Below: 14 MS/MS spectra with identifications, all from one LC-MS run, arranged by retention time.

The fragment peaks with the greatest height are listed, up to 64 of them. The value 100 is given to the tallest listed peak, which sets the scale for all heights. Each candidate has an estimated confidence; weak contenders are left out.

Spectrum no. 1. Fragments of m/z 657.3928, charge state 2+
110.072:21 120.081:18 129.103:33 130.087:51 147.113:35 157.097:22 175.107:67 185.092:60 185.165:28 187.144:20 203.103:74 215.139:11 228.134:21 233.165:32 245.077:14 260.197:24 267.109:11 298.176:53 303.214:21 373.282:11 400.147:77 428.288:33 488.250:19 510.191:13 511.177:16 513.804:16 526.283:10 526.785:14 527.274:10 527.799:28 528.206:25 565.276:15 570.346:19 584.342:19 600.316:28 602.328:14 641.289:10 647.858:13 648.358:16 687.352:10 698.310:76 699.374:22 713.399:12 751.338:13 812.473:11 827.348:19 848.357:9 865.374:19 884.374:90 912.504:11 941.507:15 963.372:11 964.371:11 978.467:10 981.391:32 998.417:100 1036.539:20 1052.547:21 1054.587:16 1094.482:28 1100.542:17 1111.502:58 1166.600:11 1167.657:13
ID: RTETPKVELIK
Probability correct: 0.99
Peak assignments:
m/z 147.11: y1
m/z 260.20: y2
m/z 373.28: y3
m/z 488.25: b4
m/z 713.40: b6
m/z 812.47: b7
m/z 941.51: b8
m/z 1054.59: b9
m/z 527.80: b9++
m/z 584.34: b10++
m/z 129.10: y1-H2O
m/z 130.09: y1-NH3
m/z 570.35: y10-H2O++

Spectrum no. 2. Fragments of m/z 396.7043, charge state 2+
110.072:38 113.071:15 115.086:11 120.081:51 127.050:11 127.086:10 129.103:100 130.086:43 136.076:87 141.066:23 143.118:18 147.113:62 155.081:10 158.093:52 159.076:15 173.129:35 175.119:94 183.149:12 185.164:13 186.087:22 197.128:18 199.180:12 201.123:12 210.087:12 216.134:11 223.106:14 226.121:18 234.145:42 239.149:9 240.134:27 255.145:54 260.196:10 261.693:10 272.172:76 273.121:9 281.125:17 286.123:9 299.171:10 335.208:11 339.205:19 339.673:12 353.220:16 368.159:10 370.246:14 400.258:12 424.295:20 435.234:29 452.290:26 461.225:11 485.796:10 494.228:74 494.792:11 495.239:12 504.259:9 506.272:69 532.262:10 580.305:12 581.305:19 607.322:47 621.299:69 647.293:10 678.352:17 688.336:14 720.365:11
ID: NAIGFDR
Probability correct: 0.95
Peak assignments:
m/z 175.12: y1
m/z 494.23: y4
m/z 607.32: y5
m/z 678.35: y6
m/z 186.09: b2
m/z 299.17: b3
m/z 273.12: y2-NH3
m/z 158.09: a2
m/z 120.08: immonium F

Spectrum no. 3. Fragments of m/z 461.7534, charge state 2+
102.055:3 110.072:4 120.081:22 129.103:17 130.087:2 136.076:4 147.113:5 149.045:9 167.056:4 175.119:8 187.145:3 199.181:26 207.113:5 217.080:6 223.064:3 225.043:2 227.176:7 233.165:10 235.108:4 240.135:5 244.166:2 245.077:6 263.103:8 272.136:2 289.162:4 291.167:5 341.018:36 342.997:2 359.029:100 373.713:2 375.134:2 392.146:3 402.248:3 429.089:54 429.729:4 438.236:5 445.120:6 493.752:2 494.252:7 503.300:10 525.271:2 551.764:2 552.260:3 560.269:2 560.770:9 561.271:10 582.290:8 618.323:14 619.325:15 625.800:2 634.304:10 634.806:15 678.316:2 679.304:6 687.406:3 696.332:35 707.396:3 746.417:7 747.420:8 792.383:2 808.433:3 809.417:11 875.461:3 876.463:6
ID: LLNGSFGSK
Probability correct: 0.99
Peak assignments:
m/z 147.11: y1
m/z 291.17: y3
m/z 438.24: y4
m/z 525.27: y5
m/z 582.29: y6
m/z 696.33: y7
m/z 809.42: y8
m/z 227.18: b2
m/z 129.10: y1-H2O
m/z 130.09: y1-NH3
m/z 678.32: y7-H2O
m/z 679.30: y7-NH3
m/z 792.38: y8-NH3
m/z 199.18: a2
m/z 120.08: immonium F
Probable second peptide in the scan: IFDEEKDTLNR (3+), giving y1 175.12, y2 289.16, y3 402.25, y5 618.32, y6 746.42, y7 875.46

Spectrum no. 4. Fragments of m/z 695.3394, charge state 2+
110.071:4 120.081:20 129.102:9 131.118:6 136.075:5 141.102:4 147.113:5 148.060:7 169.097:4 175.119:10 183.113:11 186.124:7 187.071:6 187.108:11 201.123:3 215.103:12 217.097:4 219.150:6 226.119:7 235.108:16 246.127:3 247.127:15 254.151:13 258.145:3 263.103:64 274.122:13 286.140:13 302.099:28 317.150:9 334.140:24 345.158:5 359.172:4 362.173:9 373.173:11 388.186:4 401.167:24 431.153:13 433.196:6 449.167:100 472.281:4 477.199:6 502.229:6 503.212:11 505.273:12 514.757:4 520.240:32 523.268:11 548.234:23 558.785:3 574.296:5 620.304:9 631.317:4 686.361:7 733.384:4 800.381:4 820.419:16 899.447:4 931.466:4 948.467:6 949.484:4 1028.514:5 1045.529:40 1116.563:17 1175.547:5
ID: LC[Carbamidomethyl]APQSLDSGSVR
Probability correct: 0.90
Peak assignments:
m/z 175.12: y1
m/z 505.27: y5
m/z 620.30: y6
m/z 733.38: y7
m/z 820.42: y8
m/z 948.47: y9
m/z 1045.53: y10
m/z 523.27: y10++
m/z 1116.56: y11
m/z 558.79: y11++
m/z 274.12: b2
m/z 345.16: b3
m/z 514.76: y10-NH3++
m/z 246.13: a2
m/z 373.17: int(LDSG)

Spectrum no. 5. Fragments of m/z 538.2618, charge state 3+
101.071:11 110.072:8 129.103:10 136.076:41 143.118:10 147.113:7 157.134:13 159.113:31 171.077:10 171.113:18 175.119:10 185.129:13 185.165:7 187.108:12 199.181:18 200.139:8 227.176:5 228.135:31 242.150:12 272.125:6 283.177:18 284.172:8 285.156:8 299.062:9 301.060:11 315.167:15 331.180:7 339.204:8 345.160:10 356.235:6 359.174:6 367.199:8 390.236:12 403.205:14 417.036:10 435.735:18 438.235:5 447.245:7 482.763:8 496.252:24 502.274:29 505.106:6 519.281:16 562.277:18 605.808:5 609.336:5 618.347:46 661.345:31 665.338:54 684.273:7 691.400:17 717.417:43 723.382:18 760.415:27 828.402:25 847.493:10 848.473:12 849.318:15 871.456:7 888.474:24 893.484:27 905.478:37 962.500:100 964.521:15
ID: EAALASNQYYVNNR
Probability correct: 0.90
Peak assignments:
m/z 175.12: y1
m/z 403.21: y3
m/z 502.27: y4
m/z 665.34: y5
m/z 828.40: y6
m/z 272.13: b3
m/z 367.20: b4-H2O
m/z 438.24: b5-H2O
m/z 101.07: immonium Q
m/z 136.08: immonium Y
Probable second peptide in the scan: IGGMVVEGSVK (2+), giving y1 147.11, b2 171.11, b3 228.14, b4 359.17, y4 390.24, y5 519.28, y6 618.35, y7 717.42, y9 905.48, y10 962.50

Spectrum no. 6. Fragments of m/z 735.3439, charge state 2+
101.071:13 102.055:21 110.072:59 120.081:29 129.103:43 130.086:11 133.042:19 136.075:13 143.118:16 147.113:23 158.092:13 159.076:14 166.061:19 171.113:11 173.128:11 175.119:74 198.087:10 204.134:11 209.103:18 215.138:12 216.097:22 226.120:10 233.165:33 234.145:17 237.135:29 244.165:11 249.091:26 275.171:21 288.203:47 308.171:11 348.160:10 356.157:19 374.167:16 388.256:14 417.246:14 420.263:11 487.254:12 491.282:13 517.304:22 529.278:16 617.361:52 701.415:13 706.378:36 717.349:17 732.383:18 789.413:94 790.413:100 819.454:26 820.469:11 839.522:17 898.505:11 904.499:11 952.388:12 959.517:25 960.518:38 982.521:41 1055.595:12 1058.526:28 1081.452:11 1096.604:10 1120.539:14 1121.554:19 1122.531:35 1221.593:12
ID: M[Oxidation]TVC[Carbamidomethyl]NM[Oxidation]AIELGAK
Probability correct: 0.90
Peak assignments:
m/z 147.11: y1
m/z 275.17: y3
m/z 388.26: y4
m/z 517.30: y5
m/z 701.42: y7
m/z 1122.53: y10
m/z 1221.59: y11
m/z 249.09: b2
m/z 348.16: b3
m/z 129.10: y1-H2O
m/z 130.09: y1-NH3
m/z 898.51: y9-CH4SO
m/z 1058.53: y10-CH4SO
m/z 102.06: immonium E
m/z 133.04: immonium C(cam)

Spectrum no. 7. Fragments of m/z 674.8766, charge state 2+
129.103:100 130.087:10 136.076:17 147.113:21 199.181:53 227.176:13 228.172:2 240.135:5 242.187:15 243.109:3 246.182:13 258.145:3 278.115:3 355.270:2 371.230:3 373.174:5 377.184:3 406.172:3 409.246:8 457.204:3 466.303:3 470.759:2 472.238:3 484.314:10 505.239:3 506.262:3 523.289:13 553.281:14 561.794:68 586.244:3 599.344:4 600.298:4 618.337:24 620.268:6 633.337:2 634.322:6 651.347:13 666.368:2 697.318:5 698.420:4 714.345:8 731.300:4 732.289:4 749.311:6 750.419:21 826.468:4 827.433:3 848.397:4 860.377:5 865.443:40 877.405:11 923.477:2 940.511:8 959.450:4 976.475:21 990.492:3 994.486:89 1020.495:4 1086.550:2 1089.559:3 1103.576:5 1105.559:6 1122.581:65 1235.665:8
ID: ILKEDVQNYVK
Probability correct: 0.99
Peak assignments:
m/z 147.11: y1
m/z 246.18: y2
m/z 409.25: y3
m/z 523.29: y4
m/z 651.35: y5
m/z 750.42: y6
m/z 865.44: y7
m/z 994.49: y8
m/z 1122.58: y9
m/z 561.79: y9++
m/z 1235.67: y10
m/z 618.34: y10++
m/z 227.18: b2
m/z 355.27: b3
m/z 484.31: b4
m/z 599.34: b5
m/z 826.47: b7
m/z 940.51: b8
m/z 470.76: b8++
m/z 1103.58: b9
m/z 129.10: y1-H2O
m/z 130.09: y1-NH3
m/z 228.17: y2-H2O
m/z 506.26: y4-NH3
m/z 634.32: y5-NH3
m/z 976.48: y8-H2O
m/z 1105.56: y9-NH3
m/z 553.28: y9-NH3++
m/z 466.30: b4-H2O
m/z 923.48: b8-NH3
m/z 1086.55: b9-NH3
m/z 199.18: a2
m/z 666.37: precursor-NH3++
m/z 240.14: int(KE-H2O)
m/z 242.19: int(LK)
m/z 243.11: int(QN)
m/z 258.15: int(KE)
m/z 278.12: int(NY)
m/z 371.23: int(LKE)
m/z 373.17: int(KED)
m/z 377.18: int(NYV)
m/z 406.17: int(QNY)
m/z 457.20: int(DVQN)
m/z 472.24: int(KEDV)
m/z 505.24: int(VQNY)
m/z 136.08: immonium Y

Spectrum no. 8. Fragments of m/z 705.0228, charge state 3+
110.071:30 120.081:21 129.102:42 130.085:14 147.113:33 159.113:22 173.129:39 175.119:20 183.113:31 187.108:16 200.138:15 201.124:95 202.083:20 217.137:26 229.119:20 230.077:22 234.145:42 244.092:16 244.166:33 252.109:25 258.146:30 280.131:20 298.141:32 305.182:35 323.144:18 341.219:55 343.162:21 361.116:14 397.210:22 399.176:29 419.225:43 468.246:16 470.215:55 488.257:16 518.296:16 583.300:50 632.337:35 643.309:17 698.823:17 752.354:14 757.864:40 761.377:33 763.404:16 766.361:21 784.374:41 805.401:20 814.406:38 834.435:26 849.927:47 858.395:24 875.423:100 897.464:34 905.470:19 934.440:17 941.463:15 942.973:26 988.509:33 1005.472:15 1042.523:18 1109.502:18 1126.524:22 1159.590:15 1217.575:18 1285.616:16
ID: EVSVALTQGADHAAASATQASK
Probability correct: 0.99
Peak assignments:
m/z 147.11: y1
m/z 234.15: y2
m/z 305.18: y3
m/z 834.44: y9
m/z 905.47: y10
m/z 1042.52: y11
m/z 1285.62: y14
m/z 643.31: y14++
m/z 757.86: y16++
m/z 814.41: y17++
m/z 849.93: y18++
m/z 942.97: y20++
m/z 229.12: b2
m/z 129.10: y1-H2O
m/z 130.09: y1-NH3
m/z 698.82: y15-NH3++
m/z 805.40: y17-H2O++
m/z 298.14: b3-H2O
m/z 397.21: b4-H2O
m/z 468.25: b5-H2O
m/z 201.12: a2
m/z 244.09: int(GAD)
m/z 258.15: int(SVA)
m/z 110.07: immonium H

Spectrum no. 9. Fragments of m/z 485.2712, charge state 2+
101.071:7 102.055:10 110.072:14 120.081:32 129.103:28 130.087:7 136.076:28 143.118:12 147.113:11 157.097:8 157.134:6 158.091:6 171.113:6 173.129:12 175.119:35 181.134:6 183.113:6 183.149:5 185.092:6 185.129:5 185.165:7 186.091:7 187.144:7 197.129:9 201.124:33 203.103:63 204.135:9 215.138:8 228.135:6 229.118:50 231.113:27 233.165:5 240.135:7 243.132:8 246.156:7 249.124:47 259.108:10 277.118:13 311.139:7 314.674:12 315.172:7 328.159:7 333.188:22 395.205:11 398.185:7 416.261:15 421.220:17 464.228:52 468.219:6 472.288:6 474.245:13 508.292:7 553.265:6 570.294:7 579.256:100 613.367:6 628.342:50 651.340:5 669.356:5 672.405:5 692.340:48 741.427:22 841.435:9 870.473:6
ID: VELPDIQR
Probability correct: 0.99
Peak assignments:
m/z 175.12: y1
m/z 416.26: y3
m/z 628.34: y5
m/z 314.67: y5++
m/z 741.43: y6
m/z 870.47: y7
m/z 229.12: b2
m/z 158.09: y1-NH3
m/z 201.12: a2
m/z 101.07: immonium Q
m/z 102.06: immonium E
Probable second peptide in the scan: EFIDMSAR (2+), giving y2 246.16, b2 277.12, y3 333.19, y4 464.23, y5 579.26, y6 692.34

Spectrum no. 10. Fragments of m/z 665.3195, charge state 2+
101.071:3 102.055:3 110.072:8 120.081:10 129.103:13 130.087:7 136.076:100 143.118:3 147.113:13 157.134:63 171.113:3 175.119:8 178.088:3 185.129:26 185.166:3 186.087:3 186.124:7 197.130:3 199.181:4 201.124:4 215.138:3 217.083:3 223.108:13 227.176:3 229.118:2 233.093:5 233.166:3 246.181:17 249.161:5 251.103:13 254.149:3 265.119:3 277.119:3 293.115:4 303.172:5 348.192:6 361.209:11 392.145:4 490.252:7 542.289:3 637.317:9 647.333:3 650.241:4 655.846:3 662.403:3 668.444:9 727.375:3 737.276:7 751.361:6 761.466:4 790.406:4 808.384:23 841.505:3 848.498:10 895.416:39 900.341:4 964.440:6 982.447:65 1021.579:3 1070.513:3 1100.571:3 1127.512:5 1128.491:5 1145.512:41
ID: ALYSSGNFEDVK
Probability correct: 0.99
Peak assignments:
m/z 147.11: y1
m/z 246.18: y2
m/z 361.21: y3
m/z 490.25: y4
m/z 637.32: y5
m/z 751.36: y6
m/z 808.38: y7
m/z 895.42: y8
m/z 982.45: y9
m/z 1145.51: y10
m/z 185.13: b2
m/z 348.19: b3
m/z 129.10: y1-H2O
m/z 130.09: y1-NH3
m/z 964.44: y9-H2O
m/z 1127.51: y10-H2O
m/z 1128.49: y10-NH3
m/z 157.13: a2
m/z 223.11: int(YS-CO)
m/z 233.09: int(YS-H2O)
m/z 251.10: int(YS)
m/z 277.12: int(FE)
m/z 392.15: int(FED)
m/z 102.06: immonium E
m/z 120.08: immonium F
m/z 136.08: immonium Y

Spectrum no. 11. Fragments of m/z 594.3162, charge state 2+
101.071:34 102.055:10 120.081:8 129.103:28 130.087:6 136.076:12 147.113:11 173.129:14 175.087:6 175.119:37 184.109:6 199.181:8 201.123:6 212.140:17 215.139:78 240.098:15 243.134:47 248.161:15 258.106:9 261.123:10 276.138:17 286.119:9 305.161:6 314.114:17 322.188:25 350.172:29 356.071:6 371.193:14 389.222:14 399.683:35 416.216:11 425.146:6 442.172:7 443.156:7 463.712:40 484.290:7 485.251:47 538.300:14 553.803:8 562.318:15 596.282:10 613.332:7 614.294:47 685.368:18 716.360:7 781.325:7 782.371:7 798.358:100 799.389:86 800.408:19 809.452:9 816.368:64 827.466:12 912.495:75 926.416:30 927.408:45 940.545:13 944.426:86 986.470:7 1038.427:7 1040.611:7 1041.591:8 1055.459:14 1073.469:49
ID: M[Oxidation]KLNFSLYR
Probability correct: 0.99
Peak assignments:
m/z 175.12: y1
m/z 538.30: y4
m/z 685.37: y5
m/z 912.50: y7
m/z 276.14: b2
m/z 389.22: b3
m/z 212.14: b2-CH4SO
m/z 485.25: b4-H2O
m/z 243.13: b4-H2O++
m/z 562.32: precursor-CH4SO++
m/z 120.08: immonium F
m/z 136.08: immonium Y

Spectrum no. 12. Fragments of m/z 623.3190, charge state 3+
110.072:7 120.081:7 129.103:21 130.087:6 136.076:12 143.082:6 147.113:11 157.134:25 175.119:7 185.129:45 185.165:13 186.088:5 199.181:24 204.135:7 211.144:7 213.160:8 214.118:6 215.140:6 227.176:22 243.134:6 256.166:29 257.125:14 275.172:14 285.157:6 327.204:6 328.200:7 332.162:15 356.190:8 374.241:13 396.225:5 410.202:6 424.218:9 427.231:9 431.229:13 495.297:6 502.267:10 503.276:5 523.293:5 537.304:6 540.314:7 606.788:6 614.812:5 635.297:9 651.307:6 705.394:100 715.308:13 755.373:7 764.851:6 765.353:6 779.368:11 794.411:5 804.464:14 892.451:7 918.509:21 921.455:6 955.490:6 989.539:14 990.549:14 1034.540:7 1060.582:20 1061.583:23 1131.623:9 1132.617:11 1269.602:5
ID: LLIVC[Carbamidomethyl]GPC[Carbamidomethyl]SIHDVDAAK
Probability correct: 0.99
Peak assignments:
m/z 147.11: y1
m/z 503.28: y5
m/z 755.37: y7
m/z 955.49: y9
m/z 606.79: y11++
m/z 1269.60: y12
m/z 635.30: y12++
m/z 715.31: y13++
m/z 764.85: y14++
m/z 227.18: b2
m/z 129.10: y1-H2O
m/z 130.09: y1-NH3
m/z 199.18: a2
m/z 110.07: immonium H
m/z 765.35: y14++ iso1

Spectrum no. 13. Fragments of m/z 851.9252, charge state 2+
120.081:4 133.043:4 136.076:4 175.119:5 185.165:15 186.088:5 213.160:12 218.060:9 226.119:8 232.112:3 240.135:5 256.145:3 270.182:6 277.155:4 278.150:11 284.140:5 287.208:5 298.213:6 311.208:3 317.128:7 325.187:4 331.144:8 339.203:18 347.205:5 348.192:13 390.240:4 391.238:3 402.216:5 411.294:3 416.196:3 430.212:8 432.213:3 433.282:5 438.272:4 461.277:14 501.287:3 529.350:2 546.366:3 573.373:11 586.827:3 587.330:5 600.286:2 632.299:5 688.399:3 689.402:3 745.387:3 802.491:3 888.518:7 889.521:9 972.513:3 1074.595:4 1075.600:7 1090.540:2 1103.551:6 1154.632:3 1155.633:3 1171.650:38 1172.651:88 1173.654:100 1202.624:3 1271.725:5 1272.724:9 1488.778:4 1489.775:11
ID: ANVSEVMNLIGDVEGR
Probability correct: 0.90
Peak assignments:
m/z 175.12: y1
m/z 632.30: y6
m/z 745.39: y7
m/z 972.51: y9
m/z 1103.55: y10
m/z 1202.62: y11
m/z 186.09: b2
Probable second peptide in the scan: VLGC[Carbamidomethyl]VPWSIDLIATR (2+), giving b2 213.16, b3 270.18, y3 347.21, b4 430.21, y5 573.37, y6 688.40, y8 888.52, y9 1074.60, y10 1171.65

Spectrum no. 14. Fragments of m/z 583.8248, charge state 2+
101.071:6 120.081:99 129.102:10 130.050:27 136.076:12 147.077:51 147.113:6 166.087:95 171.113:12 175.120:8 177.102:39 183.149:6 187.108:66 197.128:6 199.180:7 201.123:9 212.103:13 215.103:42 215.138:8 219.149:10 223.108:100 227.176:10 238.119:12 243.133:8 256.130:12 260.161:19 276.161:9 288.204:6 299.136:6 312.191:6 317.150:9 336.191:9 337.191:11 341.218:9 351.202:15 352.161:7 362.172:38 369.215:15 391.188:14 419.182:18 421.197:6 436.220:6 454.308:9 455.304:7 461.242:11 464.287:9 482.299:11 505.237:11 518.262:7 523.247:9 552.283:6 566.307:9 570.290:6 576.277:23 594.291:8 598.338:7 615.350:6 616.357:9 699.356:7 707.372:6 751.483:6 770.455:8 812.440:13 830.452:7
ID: [Gln->pyro-Glu]-QLPNSAISLLQ
Probability correct: 0.99
Peak assignments:
m/z 147.08: y1
m/z 260.16: y2
m/z 436.22: b4
m/z 523.25: b5
m/z 594.29: b6
m/z 707.37: b7
m/z 130.05: y1-NH3
m/z 243.13: y2-NH3
m/z 505.24: b5-H2O
m/z 576.28: b6-H2O
m/z 197.13: a2
m/z 101.07: immonium Q

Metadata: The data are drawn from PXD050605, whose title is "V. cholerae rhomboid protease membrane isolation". The material is from Vibrio cholerae O1 biovar El Tor str. N16961. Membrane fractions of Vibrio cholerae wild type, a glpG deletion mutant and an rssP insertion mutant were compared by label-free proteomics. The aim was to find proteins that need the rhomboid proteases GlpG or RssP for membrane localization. Cells lysed by French Press, membranes pelleted by ultracentrifugation, SDS-PAGE gel cut into 10 bands, in-gel trypsin digestion, nanoLC-MS/MS on Orbitrap Fusion Lumos, data-dependent acquisition. Recorded for this sample: strain: N16961; material: membrane fraction; fraction: gel band 10. The enzyme used for digestion was trypsin. The instrument used was Orbitrap Fusion Lumos.